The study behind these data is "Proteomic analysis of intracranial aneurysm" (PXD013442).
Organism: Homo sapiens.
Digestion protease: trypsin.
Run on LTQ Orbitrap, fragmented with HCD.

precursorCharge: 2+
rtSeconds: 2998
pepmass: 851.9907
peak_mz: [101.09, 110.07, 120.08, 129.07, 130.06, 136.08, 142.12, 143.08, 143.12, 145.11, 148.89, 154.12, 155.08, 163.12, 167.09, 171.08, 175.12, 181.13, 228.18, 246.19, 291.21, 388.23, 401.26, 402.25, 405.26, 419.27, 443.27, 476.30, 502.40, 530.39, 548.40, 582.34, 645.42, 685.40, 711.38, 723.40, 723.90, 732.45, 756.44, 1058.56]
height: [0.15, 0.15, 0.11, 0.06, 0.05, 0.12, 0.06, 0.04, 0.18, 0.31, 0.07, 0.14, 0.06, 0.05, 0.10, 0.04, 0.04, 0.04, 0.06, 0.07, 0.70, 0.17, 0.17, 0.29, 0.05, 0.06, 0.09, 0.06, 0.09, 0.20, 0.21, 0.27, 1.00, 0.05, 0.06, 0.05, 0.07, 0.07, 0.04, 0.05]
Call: [iTRAQ4plex]-LK[iTRAQ4plex]N[Deamidated]SLFEYQK[iTRAQ4plex]
Chance of being right: 0.99
PTMs: an iTRAQ 4-plex tag on the N-terminus, an iTRAQ 4-plex tag on K2, deamidation on N3 and an iTRAQ 4-plex tag on K10
Elemental formula: C71[13C]9H127N16[15N]3O21
Theoretical neutral mass: 1701.9667 Da
Share of listed intensity explained: 67%
Bond coverage: 8 of 9
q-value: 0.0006
Organism: Homo sapiens
Observed mass: 1701.967 Da
Order not shown by the fragments: L5-F6
Explained peaks: imm F = 120.08; imm Y = 136.08; cleaved tag = 145.11; y1 = 291.21; internal K[iTRAQ4plex]N[Deamidated] = 388.23; y2-H2O = 401.26; y2-NH3 = 402.25; y2 = 419.27; a2 = 502.40; b2 = 530.39; y3 = 582.34; b3 = 645.42; y4 = 711.38; y9^2 = 723.40; y9^2+i = 723.90; b4 = 732.45; y7 = 1058.56